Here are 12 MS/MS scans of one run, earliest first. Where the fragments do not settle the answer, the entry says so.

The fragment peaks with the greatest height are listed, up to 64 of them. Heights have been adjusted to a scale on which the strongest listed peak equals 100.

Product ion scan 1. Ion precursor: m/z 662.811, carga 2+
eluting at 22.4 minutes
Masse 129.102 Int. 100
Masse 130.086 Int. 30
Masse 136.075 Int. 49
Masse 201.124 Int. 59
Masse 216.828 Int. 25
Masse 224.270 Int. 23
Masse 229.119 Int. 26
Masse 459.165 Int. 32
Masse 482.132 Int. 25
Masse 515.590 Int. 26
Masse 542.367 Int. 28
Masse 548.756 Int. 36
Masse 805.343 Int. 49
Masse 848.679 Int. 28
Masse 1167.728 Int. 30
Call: DIYKGHDGYEK - 0.60; or other - 0.40
Ion assignments:
129.102 → y1-H2O
201.124 → a2
805.343 → y7
136.075 → immonium Y
548.756 → y9(2+)
130.086 → y1-NH3
229.119 → b2

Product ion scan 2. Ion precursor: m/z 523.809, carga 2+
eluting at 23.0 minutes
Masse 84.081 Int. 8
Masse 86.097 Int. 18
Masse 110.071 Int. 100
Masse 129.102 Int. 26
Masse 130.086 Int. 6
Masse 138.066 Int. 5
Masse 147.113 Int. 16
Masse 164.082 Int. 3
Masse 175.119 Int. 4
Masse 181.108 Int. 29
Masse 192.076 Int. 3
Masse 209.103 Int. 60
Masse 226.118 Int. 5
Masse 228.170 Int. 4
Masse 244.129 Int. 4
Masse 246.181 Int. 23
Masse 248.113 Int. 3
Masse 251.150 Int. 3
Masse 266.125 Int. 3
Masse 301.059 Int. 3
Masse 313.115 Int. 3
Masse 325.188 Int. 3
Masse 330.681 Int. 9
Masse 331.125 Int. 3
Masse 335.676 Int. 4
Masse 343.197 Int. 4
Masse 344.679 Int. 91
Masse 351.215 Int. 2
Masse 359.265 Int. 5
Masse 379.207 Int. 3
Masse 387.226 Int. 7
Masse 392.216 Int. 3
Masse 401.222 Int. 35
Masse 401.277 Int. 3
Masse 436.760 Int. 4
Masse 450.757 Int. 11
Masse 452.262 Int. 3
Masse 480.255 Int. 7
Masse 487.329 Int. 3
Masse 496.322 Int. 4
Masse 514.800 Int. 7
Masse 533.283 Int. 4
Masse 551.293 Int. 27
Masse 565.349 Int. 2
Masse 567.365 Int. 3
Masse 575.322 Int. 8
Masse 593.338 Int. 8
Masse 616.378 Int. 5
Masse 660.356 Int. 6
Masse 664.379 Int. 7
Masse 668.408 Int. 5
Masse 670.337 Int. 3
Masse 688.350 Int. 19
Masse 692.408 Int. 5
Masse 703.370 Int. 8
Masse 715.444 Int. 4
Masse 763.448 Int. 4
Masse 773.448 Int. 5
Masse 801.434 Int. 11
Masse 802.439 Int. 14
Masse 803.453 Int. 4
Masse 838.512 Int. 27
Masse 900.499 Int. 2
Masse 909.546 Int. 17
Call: HAGLTAHIVK - 0.99
From protein: Metalloprotease (BATR1942_06230, A0ABM5LWT2) | Residues the ladder does not order: none
Ion assignments:
110.071 → immonium H
344.679 → b7(2+)
209.103 → b2
401.222 → b8(2+)
181.108 → a2
551.293 → b6
838.512 → y8
129.102 → y1-H2O
246.181 → y2
688.350 → b7
86.097 → immonium L/I
909.546 → y9
147.113 → y1
450.757 → b9(2+)
801.434 → b8
84.081 → immonium K-NH3
480.255 → b5
514.800 → precursor-H2O(2+)
130.086 → y1-NH3
660.356 → a7
359.265 → y3
668.408 → y6
496.322 → y4
533.283 → b6-H2O
343.197 → internal AGLT
335.676 → b7-H2O(2+)
228.170 → y2-H2O
251.150 → internal HI
248.113 → b3-H2O
379.207 → b4
452.262 → a5
392.216 → b8-H2O(2+)
567.365 → y5
266.125 → b3
670.337 → b7-H2O
351.215 → a4
900.499 → b9

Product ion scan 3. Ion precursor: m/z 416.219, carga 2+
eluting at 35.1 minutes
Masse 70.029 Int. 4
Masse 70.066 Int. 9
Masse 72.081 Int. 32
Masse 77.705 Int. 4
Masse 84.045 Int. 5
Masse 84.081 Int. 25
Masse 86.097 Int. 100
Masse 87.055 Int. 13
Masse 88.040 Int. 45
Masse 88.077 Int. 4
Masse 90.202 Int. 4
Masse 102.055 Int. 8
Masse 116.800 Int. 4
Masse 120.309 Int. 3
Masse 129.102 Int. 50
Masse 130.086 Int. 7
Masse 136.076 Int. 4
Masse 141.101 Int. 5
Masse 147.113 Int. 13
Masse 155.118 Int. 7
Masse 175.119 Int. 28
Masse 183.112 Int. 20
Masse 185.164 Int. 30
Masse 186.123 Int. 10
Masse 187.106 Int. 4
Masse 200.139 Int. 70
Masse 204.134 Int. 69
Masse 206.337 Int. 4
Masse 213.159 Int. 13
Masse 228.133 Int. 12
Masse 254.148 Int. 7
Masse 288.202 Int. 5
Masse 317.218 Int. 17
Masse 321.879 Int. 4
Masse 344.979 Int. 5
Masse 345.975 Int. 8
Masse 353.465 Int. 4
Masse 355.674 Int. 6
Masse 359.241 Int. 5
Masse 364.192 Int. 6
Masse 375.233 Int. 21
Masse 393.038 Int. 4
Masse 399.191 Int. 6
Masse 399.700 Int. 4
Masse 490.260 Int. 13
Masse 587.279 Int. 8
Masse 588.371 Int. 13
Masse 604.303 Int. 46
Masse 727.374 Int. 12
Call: NLNDSLR - 0.99
From protein: RNA helicase (BATR1942_21115, A0ABM5M4F1) | Residues the ladder does not order: N1-L2
Ion assignments:
86.097 → immonium L/I
200.139 → a2
604.303 → y5
88.040 → immonium D
175.119 → y1
375.233 → y3
87.055 → a1
490.260 → y4
228.133 → b2
587.279 → y5-NH3
288.202 → y2

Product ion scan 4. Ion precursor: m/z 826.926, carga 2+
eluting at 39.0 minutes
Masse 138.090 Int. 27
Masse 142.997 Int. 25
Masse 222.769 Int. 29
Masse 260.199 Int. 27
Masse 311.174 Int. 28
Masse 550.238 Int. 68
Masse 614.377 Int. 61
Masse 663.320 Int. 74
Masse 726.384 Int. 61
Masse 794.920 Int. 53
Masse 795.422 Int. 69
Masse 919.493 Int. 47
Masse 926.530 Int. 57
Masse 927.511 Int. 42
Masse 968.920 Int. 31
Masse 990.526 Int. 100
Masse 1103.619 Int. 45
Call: SNPNHIAASM(ox)PGTVIK - 0.90
From protein: Pyruvate carboxylase (BATR1942_05205, A0ABM5LVT0) | Residues the ladder does not order: S1-N2, P3-H5, A8-M10, P11-V14, I15-K16
Ion assignments:
990.526 → y10
663.320 → b6
795.422 → precursor-CH4SO(2+) 13C
550.238 → b5
726.384 → y14(2+)
614.377 → y6
926.530 → y10-CH4SO
794.920 → precursor-CH4SO(2+)
919.493 → y9
1103.619 → y11
260.199 → y2

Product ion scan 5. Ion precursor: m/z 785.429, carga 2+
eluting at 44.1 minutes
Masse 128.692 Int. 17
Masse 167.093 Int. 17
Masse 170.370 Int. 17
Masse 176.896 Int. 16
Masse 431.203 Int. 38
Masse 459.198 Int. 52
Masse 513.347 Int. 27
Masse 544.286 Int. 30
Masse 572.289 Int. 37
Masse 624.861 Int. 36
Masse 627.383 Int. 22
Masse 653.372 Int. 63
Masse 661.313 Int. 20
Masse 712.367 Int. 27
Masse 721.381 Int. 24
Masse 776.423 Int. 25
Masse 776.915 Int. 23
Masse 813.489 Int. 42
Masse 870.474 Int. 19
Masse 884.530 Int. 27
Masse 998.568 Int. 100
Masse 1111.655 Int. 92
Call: TYGHLNASVNPLRK - 0.99
From protein: 2-oxoglutarate dehydrogenase E1 component (sucA, A0ABM5LXN8) | Residues the ladder does not order: T1-Y2, S8-V9, P11-R13
Ion assignments:
998.568 → y9
1111.655 → y10
653.372 → y12(2+)
459.198 → b4
813.489 → y7
431.203 → a4
572.289 → b5
624.861 → y11(2+)
544.286 → a5
513.347 → y4
712.367 → b13(2+)
884.530 → y8
776.423 → precursor-H2O(2+)
776.915 → precursor-NH3(2+)
627.383 → y5

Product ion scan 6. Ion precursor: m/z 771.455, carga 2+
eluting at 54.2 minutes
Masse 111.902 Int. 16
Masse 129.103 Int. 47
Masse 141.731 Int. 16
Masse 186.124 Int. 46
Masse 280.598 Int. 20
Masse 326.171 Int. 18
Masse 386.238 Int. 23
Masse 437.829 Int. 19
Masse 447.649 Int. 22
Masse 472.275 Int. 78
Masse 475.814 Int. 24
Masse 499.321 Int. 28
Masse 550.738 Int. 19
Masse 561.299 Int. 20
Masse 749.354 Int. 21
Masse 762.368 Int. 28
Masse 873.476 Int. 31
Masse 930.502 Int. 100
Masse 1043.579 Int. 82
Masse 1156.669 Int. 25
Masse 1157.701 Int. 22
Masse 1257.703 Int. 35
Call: GKVTIIGGGVVGTNAAK - 0.90
From protein: Alanine dehydrogenase (BATR1942_13785, A0ABM5M0W5) | Residues the ladder does not order: G1-K2, G8-V11, G12-K17
Ion assignments:
930.502 → y11
1043.579 → y12
129.103 → y1-H2O
186.124 → b2
1257.703 → y14
873.476 → y10
499.321 → b5
1156.669 → y13
386.238 → b4
561.299 → y6

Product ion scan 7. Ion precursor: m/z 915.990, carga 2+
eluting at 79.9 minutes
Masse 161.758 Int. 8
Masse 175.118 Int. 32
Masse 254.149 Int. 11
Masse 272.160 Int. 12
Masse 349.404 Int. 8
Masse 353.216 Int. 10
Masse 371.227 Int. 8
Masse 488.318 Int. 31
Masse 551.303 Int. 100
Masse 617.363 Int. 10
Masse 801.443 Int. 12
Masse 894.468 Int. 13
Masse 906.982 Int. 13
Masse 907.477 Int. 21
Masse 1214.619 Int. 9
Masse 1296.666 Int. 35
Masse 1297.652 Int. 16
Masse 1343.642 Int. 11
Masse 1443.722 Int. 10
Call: VATVFPDARQEEISIR - 0.90
From protein: Cell shape-determining protein MreB (mreB, A0ABN3ZDS0) | Residues the ladder does not order: V1-T3, F5-D7, A8-E11, I13-I15
Ion assignments:
551.303 → y9(2+)
1296.666 → y11-NH3
175.118 → y1
488.318 → y4
907.477 → precursor-NH3(2+)
906.982 → precursor-H2O(2+)
272.160 → b3
1343.642 → b12
254.149 → b3-H2O
1443.722 → y12-NH3
617.363 → y5
353.216 → b4-H2O
1214.619 → b11
371.227 → b4

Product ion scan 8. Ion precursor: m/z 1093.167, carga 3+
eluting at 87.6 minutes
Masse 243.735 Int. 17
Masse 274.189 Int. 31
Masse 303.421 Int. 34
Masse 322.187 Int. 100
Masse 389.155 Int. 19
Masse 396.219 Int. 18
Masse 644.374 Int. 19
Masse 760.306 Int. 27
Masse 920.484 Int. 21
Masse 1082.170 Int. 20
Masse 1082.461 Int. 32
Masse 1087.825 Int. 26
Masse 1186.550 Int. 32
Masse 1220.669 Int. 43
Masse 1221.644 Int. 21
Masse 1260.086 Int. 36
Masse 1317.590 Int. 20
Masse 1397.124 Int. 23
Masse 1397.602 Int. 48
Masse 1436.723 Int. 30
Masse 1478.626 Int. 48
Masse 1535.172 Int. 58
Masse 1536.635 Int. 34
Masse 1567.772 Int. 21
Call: AHLYC(cam)DFNSDETEKMTDATKFEQIEVR - 0.90
From protein: NAD kinase (ppnK, A0ABM5M019) | Residues the ladder does not order: A1-H2, C5-D6, F7-K14, T16-D17, A18-K20, F21-E22, Q23-E25, V26-R27
Ion assignments:
322.187 → b3
1535.172 → y25(2+)
1478.626 → y24(2+)
1220.669 → y10
274.189 → y2
1436.723 → y12
760.306 → b6
1397.124 → y23(2+)
1567.772 → y13
920.484 → y7
644.374 → y5

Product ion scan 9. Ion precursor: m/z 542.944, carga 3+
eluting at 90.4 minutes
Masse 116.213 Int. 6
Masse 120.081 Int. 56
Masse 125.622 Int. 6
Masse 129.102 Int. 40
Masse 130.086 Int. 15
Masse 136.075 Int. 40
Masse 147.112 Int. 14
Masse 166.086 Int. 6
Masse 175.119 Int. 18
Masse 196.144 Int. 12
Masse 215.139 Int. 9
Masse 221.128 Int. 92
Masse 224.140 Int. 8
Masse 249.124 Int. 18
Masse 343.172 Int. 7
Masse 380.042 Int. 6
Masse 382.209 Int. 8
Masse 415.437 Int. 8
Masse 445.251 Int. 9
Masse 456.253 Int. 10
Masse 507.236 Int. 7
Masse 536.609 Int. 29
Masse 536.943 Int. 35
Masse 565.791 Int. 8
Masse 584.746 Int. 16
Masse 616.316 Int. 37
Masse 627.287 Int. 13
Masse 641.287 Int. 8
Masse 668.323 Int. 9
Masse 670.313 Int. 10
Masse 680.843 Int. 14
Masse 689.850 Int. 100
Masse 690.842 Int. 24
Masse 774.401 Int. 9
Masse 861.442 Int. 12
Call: TFFTEEEEAVLRR - 0.90
From protein: Mini-ribonuclease 3 (mrnC, A0ABN3ZG10) | Residues the ladder does not order: T1-F2, E5-R12
Ion assignments:
689.850 → y11(2+)
221.128 → a2
120.081 → immonium F
616.316 → y10(2+)
536.943 → precursor-H2O(3+)
249.124 → b2
175.119 → y1
680.843 → y11-H2O(2+)
565.791 → y9(2+)

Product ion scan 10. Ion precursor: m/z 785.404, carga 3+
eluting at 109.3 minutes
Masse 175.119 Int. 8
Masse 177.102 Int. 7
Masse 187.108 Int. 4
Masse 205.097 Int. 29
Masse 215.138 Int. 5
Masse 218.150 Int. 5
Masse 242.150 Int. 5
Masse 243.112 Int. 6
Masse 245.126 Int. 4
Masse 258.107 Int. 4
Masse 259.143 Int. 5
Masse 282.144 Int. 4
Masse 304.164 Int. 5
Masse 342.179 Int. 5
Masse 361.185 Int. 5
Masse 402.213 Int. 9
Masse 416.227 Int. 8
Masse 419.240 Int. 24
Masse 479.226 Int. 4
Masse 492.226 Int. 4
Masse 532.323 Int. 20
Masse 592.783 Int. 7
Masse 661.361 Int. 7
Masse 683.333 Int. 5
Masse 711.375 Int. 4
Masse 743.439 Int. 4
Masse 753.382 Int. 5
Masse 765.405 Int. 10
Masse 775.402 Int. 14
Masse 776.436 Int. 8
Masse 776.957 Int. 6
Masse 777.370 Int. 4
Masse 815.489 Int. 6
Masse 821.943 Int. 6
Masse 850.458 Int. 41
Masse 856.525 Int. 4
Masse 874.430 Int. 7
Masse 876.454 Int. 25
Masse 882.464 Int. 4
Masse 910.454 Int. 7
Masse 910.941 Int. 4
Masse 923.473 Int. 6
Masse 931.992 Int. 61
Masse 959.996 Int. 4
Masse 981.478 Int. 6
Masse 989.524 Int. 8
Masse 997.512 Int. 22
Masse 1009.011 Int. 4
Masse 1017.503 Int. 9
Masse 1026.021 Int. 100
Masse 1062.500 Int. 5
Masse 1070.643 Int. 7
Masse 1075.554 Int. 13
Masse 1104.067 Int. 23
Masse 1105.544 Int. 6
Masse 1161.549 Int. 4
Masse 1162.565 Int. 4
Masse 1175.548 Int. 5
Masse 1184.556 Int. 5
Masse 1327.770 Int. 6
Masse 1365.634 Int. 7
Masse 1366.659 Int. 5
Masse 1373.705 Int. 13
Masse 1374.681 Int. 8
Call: FGVGMYGLRPSAEITNEIPFR - 0.99
From protein: Alanine racemase (BATR1942_21060, A0ABN3ZN09) | Residues the ladder does not order: P10-E13, P19-F20
Ion assignments:
1026.021 → y18(2+)
931.992 → y16(2+)
850.458 → y15(2+)
205.097 → b2
876.454 → y7
419.240 → y3
1104.067 → y20(2+)
997.512 → y17(2+)
532.323 → y4
775.402 → y6
1373.705 → y12
1075.554 → y19(2+)
765.405 → y13(2+)
1017.503 → y18-NH3(2+)
402.213 → y3-NH3
175.119 → y1
661.361 → y5
177.102 → a2
821.943 → y14(2+)
923.473 → y16-NH3(2+)
215.138 → internal IT
361.185 → b4
304.164 → b3
683.333 → b13(2+)
245.126 → internal PF
492.226 → b5

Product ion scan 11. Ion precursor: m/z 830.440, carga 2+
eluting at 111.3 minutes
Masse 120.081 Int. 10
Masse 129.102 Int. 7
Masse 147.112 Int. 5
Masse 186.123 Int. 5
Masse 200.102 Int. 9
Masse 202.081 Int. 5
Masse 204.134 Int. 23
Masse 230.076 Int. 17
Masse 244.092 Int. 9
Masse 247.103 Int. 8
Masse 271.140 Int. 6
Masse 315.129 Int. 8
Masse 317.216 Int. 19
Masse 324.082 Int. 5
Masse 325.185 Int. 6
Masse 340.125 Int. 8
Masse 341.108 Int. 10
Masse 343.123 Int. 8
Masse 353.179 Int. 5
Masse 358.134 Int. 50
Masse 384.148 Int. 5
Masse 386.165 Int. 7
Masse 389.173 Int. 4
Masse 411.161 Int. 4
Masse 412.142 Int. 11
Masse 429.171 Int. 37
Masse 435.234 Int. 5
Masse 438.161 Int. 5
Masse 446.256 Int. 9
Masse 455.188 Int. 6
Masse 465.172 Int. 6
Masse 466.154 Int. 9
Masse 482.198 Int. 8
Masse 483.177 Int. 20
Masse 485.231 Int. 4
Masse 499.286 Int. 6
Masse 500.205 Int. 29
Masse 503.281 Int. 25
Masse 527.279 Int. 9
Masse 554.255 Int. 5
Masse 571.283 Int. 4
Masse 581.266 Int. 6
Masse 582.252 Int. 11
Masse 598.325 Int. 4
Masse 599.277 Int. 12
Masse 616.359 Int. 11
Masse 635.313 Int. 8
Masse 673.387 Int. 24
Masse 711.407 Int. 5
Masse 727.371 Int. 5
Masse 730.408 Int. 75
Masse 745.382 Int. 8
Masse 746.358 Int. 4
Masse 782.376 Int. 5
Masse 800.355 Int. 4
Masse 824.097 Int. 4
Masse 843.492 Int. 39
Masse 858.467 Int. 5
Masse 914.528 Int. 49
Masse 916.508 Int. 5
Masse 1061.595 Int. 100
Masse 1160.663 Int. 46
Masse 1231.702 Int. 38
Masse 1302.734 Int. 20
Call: NDQAAVFALGGLGEIGK - 0.99
From protein: Ribonuclease J (rnj, A0ABM5LVU7) | Residues the ladder does not order: N1-D2
Ion assignments:
1061.595 → y11
730.408 → y8
358.134 → b3
914.528 → y10
1160.663 → y12
843.492 → y9
1231.702 → y13
429.171 → b4
500.205 → b5
503.281 → y5
673.387 → y7
204.134 → y2
483.177 → b5-NH3
1302.734 → y14
317.216 → y3
230.076 → b2
599.277 → b6
616.359 → y6
582.252 → b6-NH3
412.142 → b4-NH3
120.081 → immonium F
341.108 → b3-NH3
244.092 → internal DQ
200.102 → internal QA
446.256 → y4
315.129 → internal DQA
340.125 → b3-H2O
482.198 → b5-H2O
386.165 → internal DQAA
129.102 → y1-H2O
271.140 → internal QAA
581.266 → b6-H2O
147.112 → y1
202.081 → a2
186.123 → y2-H2O
411.161 → b4-H2O
800.355 → b8-NH3
571.283 → a6

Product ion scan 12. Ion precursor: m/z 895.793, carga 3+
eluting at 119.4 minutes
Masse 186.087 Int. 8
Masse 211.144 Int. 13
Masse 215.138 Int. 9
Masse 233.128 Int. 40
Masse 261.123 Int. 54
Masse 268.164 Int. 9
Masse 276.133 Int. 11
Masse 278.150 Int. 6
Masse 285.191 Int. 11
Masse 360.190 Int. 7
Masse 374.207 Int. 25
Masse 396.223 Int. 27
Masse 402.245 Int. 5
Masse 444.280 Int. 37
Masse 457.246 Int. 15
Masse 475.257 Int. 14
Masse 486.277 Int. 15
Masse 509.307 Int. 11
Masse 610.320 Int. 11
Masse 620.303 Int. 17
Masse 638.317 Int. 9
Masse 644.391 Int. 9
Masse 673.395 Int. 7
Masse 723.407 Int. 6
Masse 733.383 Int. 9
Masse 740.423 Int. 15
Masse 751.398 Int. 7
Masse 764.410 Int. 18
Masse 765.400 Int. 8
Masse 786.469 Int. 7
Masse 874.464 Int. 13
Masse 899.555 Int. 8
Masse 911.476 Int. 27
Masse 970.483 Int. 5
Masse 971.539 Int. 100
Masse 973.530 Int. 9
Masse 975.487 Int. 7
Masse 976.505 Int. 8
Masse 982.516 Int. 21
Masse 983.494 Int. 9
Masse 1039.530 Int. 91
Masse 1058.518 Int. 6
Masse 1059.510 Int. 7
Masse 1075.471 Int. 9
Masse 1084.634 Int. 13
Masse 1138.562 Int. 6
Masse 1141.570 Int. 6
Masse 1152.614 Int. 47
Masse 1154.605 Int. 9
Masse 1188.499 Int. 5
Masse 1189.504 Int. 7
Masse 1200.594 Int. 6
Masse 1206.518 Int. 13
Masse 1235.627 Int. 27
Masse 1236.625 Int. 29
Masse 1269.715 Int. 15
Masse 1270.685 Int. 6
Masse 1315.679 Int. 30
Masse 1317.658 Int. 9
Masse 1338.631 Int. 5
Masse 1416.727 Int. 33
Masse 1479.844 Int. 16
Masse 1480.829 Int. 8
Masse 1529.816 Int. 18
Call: FQAGELDWAGMPLGQLPTESLPSLK - 0.90
From protein: Oligopeptide ABC transporter (Binding lipoprotein) (BATR1942_03350, A0ABM5LUU7) | Residues the ladder does not order: F1-Q2, A3-G4, E5-G10, P12-L13, G14-Q15, P17-E19, S20-L21, P22-K25
Ion assignments:
971.539 → y9
444.280 → y4
396.223 → internal PLGQ
1479.844 → y14
1269.715 → y12
486.277 → y9(2+)
740.423 → y14(2+)
1084.634 → y10
1206.518 → b11
509.307 → internal PLGQL
276.133 → b2
1075.471 → b10
268.164 → internal PLG
644.391 → y6
1189.504 → b11-NH3
1141.570 → y21(2+)
1188.499 → b11-H2O

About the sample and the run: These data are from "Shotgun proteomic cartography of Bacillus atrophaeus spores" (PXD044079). Sampled organism(s): Bacillus atrophaeus ATCC 9372. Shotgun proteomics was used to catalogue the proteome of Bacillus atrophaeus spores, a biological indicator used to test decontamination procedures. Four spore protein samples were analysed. Spore proteins briefly migrated on SDS-PAGE, excised as a single band, trypsin digested, and analysed by LC-MS/MS on a Q Exactive HF. Peptides were generated by digestion with trypsin. Acquisition was done on Q Exactive HF.